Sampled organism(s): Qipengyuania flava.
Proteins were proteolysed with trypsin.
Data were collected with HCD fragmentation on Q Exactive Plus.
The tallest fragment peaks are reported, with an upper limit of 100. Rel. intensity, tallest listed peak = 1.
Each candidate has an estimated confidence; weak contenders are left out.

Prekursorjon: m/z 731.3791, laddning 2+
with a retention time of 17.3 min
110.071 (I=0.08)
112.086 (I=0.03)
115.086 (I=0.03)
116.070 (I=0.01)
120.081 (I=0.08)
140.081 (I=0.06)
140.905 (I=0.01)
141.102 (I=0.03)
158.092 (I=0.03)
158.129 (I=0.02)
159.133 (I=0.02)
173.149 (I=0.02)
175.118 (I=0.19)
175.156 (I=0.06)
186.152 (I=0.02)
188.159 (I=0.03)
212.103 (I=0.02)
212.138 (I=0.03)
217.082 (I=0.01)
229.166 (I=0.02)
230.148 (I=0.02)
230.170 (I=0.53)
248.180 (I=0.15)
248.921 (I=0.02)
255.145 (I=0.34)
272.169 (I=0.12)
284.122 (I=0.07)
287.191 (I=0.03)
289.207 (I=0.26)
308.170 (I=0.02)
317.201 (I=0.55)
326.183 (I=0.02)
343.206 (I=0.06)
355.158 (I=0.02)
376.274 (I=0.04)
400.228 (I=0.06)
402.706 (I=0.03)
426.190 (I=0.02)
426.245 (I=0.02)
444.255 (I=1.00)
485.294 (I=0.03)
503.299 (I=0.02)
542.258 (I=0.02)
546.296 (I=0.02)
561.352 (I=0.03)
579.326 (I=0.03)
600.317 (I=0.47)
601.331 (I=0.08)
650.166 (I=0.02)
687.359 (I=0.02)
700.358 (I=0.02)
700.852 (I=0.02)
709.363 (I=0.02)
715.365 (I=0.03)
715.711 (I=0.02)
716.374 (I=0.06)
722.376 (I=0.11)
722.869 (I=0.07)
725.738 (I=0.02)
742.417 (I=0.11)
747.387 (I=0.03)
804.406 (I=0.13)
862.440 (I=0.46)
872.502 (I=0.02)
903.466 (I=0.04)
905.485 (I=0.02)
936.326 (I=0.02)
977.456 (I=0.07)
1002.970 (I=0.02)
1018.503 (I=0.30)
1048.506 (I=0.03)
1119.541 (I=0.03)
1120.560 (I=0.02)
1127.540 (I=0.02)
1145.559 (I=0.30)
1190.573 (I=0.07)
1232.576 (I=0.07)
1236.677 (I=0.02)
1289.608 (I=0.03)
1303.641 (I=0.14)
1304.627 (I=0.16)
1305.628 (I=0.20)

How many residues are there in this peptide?
The peptide is 12 residues long.

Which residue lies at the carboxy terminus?
Arginine [R].

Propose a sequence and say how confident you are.
(+229.16)-SPADFGVDTAPR (99%)

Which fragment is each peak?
{"imm R-NH3": 112.086, "imm F": 120.081, "y1-NH3": 158.092, "y1": 175.118, "internal DT": 217.082, "tag ion": 230.170, "y2-NH3": 255.145, "y2": 272.169, "internal PAD": 284.122, "a1": 289.207, "b1": 317.201, "y3-NH3": 326.183, "y3": 343.206, "y4-H2O": 426.245, "y4": 444.255, "b3": 485.294, "y5-NH3": 542.258, "b4": 600.317, "y7": 715.365, "precursor-H2O^2": 722.376, "precursor-NH3^2": 722.869, "b5": 747.387, "b6": 804.406, "y8": 862.440, "b7": 903.466, "y9": 977.456, "b8": 1018.503, "y10": 1048.506, "b9": 1119.541, "y11-H2O": 1127.540, "y11": 1145.559, "b10": 1190.573}

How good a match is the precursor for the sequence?
That is an error of -1.8 ppm, since the calculated m/z is 731.3804.

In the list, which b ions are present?
b1, b3, b4, b5, b6, b7, b8, b9 and b10.